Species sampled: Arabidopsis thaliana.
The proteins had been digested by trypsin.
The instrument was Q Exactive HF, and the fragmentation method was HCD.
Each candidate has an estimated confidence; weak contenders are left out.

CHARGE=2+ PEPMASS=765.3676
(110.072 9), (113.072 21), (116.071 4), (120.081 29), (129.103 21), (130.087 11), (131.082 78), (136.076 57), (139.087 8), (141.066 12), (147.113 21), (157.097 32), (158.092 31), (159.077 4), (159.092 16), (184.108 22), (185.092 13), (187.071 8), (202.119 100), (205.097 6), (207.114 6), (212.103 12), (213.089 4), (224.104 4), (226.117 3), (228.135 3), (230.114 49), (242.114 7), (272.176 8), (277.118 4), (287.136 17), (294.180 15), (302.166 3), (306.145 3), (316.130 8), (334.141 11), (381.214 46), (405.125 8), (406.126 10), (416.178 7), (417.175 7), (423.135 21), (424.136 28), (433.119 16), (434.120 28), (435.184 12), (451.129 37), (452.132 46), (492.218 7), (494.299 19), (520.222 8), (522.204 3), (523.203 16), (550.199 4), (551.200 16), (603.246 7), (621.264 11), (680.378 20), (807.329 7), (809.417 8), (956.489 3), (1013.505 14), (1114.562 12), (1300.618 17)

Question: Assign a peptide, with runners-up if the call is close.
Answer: (cam)-TAGETGFEWISFK
Reliability: high, 85%
Competing matches: none

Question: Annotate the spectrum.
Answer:
- 120.081: immonium F
- 129.103: y1-H2O+
- 130.087: y1-NH3+
- 131.082: a1+
- 147.113: y1+
- 159.077: b1+
- 159.092: immonium W
- 187.071: internal GE
- 202.119: a2+
- 205.097: internal GF
- 212.103: b2-H2O+
- 230.114: b2+
- 277.118: internal FE
- 287.136: b3+
- 294.180: y2+
- 306.145: internal TGF
- 316.130: internal EW
- 334.141: internal GFE
- 381.214: y3+
- 416.178: b4+
- 494.299: y4+
- 520.222: internal GFEW
- 680.378: y5+
- 809.417: y6+
- 956.489: y7+
- 1013.505: y8+
- 1114.562: y9+
- 1300.618: y11+

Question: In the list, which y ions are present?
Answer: y1, y2, y3, y4, y5, y6, y7, y8, y9 and y11.

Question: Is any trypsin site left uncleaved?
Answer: There are none.